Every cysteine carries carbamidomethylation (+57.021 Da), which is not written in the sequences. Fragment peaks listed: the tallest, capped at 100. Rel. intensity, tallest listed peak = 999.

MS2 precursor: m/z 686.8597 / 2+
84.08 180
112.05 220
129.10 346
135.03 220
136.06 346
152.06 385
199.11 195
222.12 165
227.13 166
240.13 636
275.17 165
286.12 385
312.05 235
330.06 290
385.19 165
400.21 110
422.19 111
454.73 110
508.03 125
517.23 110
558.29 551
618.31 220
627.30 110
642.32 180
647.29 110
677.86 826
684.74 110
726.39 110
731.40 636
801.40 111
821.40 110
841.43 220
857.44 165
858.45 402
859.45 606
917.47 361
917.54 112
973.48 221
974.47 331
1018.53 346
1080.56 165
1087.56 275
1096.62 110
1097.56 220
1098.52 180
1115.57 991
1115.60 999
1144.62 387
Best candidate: EKPTWLEVDAGK 0.99
Mods: none
Mass error: +1.0 ppm
Bonds covered: 6 of 11
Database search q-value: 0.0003
From protein: Small ribosomal subunit protein uS4 (rpsD, P0A7W0)
Residues: 166-177
Species: Escherichia coli
Stretches of unproven order: E1-K2, E7-D9, A10-K12
Peaks accounted for: 1115.57 y10+, 677.86 precursor-H2O++, 240.13 b2-H2O+, 731.40 y7+, 558.29 y10++, 917.47 y8+, 1018.53 y9+, 618.31 y6+, 1097.56 y10-H2O+, 642.32 b5+, 275.17 y3+, 385.19 int PTW

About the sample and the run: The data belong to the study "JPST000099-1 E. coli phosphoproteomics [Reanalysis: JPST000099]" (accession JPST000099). Sample source (organism): Escherichia coli. Recorded for this sample: extract: phosphopeptide enrichment. The proteins were cleaved with trypsin. Run on TripleTOF 5600.